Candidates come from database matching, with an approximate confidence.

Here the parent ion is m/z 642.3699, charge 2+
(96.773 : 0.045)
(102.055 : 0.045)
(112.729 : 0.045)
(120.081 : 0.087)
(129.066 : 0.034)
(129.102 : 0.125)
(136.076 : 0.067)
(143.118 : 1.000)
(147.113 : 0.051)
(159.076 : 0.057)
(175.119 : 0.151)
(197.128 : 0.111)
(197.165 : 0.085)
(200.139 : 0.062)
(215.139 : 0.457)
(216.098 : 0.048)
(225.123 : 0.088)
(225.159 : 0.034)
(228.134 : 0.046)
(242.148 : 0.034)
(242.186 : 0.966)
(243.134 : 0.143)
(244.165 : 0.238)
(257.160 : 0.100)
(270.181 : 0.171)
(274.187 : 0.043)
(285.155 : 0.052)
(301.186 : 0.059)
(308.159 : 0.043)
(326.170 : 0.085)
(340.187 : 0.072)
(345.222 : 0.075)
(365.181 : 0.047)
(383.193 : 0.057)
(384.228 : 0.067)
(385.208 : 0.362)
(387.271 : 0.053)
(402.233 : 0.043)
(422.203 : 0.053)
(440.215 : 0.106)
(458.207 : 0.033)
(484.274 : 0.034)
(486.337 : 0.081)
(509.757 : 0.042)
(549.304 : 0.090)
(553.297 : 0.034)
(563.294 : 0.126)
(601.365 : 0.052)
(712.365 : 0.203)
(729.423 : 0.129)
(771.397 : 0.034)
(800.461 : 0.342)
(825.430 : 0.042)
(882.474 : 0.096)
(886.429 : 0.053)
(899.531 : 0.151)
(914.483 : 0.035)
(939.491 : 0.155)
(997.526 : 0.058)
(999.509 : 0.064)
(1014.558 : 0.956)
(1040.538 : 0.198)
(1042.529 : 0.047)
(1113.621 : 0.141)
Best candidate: (cam)-LVDVAQDVIVR (prob. 80%); or something unlisted (prob. 20%)
Fragment matches:
(96.773 : 0.045) (?)
(102.055 : 0.045) (?)
(112.729 : 0.045) (?)
(120.081 : 0.087) (?)
(129.066 : 0.034) (?)
(129.102 : 0.125) (?)
(136.076 : 0.067) (?)
(143.118 : 1.000) (a1)
(147.113 : 0.051) (?)
(159.076 : 0.057) (?)
(175.119 : 0.151) (y1)
(197.128 : 0.111) (?)
(197.165 : 0.085) (?)
(200.139 : 0.062) (?)
(215.139 : 0.457) (?)
(216.098 : 0.048) (?)
(225.123 : 0.088) (?)
(225.159 : 0.034) (?)
(228.134 : 0.046) (?)
(242.148 : 0.034) (?)
(242.186 : 0.966) (a2)
(243.134 : 0.143) (?)
(244.165 : 0.238) (?)
(257.160 : 0.100) (y2-NH3)
(270.181 : 0.171) (b2)
(274.187 : 0.043) (y2)
(285.155 : 0.052) (?)
(301.186 : 0.059) (y5²⁺)
(308.159 : 0.043) (?)
(326.170 : 0.085) (?)
(340.187 : 0.072) (?)
(345.222 : 0.075) (?)
(365.181 : 0.047) (?)
(383.193 : 0.057) (?)
(384.228 : 0.067) (?)
(385.208 : 0.362) (b3)
(387.271 : 0.053) (y3)
(402.233 : 0.043) (?)
(422.203 : 0.053) (?)
(440.215 : 0.106) (?)
(458.207 : 0.033) (?)
(484.274 : 0.034) (b4)
(486.337 : 0.081) (y4)
(509.757 : 0.042) (?)
(549.304 : 0.090) (?)
(553.297 : 0.034) (?)
(563.294 : 0.126) (?)
(601.365 : 0.052) (y5)
(712.365 : 0.203) (?)
(729.423 : 0.129) (y6)
(771.397 : 0.034) (?)
(800.461 : 0.342) (y7)
(825.430 : 0.042) (?)
(882.474 : 0.096) (?)
(886.429 : 0.053) (?)
(899.531 : 0.151) (y8)
(914.483 : 0.035) (?)
(939.491 : 0.155) (?)
(997.526 : 0.058) (y9-NH3)
(999.509 : 0.064) (?)
(1014.558 : 0.956) (y9)
(1040.538 : 0.198) (?)
(1042.529 : 0.047) (?)
(1113.621 : 0.141) (y10)

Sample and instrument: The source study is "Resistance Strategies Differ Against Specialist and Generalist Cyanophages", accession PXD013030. Sample conditions: organism: Synechococcus; treatment: cyanophage infection. Proteins were proteolysed with trypsin. Fragmentation was carried out by HCD, with Q Exactive as the instrument.